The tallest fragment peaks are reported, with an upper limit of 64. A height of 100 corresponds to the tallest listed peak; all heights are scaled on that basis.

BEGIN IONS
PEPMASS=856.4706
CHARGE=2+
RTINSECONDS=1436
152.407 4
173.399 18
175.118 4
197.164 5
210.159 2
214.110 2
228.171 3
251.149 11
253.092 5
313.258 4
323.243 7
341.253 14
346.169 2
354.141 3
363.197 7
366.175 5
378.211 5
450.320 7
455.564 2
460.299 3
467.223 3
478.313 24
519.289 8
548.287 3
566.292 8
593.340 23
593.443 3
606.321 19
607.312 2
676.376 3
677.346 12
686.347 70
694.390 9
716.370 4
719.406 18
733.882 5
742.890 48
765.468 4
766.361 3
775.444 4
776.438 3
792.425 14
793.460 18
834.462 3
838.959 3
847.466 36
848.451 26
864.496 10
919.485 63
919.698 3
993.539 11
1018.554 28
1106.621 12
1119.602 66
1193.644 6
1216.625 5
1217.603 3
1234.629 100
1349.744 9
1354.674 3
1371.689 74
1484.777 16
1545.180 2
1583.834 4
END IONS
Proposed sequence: KVIHDTVAEISGVSTR - secure, 99%
Formula: C73H126N22O25
Theoretical neutral mass: 1710.9264 Da
Precursor error: +0.1 ppm
Intensity explained: 92%
Bonds covered: 13 of 15
Protein match: RNA-binding protein KhpB (khpB, A0A0D8FT43)
Protein's organism: Ferrimicrobium acidiphilum
Marked peaks: y_1 at 175.118 | b_2-H2O at 210.159 | b_2 at 228.171 | internal-IH at 251.149 | internal-HD at 253.092 | a_3 at 313.258 | b_3-H2O at 323.243 | b_3 at 341.253 | y_3-NH3 at 346.169 | internal-HDT at 354.141 | y_3 at 363.197 | internal-IHD at 366.175 | a_4 at 450.320 | b_4-H2O at 460.299 | internal-IHDT at 467.223 | b_4 at 478.313 | y_5 at 519.289 | b_5 at 593.340 | y_6 at 606.321 | b_6-H2O at 676.376 | y_13-H2O^2 at 677.346 | y_13^2 at 686.347 | b_6 at 694.390 | y_7 at 719.406 | y_14-H2O^2 at 733.882 | y_14^2 at 742.890 | a_7 at 765.468 | b_7-H2O at 775.444 | b_7-NH3 at 776.438 | y_15^2 at 792.425 | b_7 at 793.460 | p-H2O^2 at 847.466 | y_8 at 848.451 | b_8 at 864.496 | y_9 at 919.485 | b_9 at 993.539 | y_10 at 1018.554 | b_10 at 1106.621 | y_11 at 1119.602 | b_11 at 1193.644 | y_12-H2O at 1216.625 | y_12-NH3 at 1217.603 | y_12 at 1234.629 | b_13 at 1349.744 | y_13-NH3 at 1354.674 | y_13 at 1371.689 | y_14 at 1484.777 | y_15 at 1583.834

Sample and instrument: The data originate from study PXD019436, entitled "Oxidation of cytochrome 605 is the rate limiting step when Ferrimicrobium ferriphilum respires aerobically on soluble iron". Sample from Ferrimicrobium acidiphilum DSM 19497. The sample: run type: fraction series; strain: DSM 19497; material: cells; fraction: basic reverse phase fraction 10. enzyme=trypsin. Spectra from Orbitrap Fusion, fragmentation method HCD.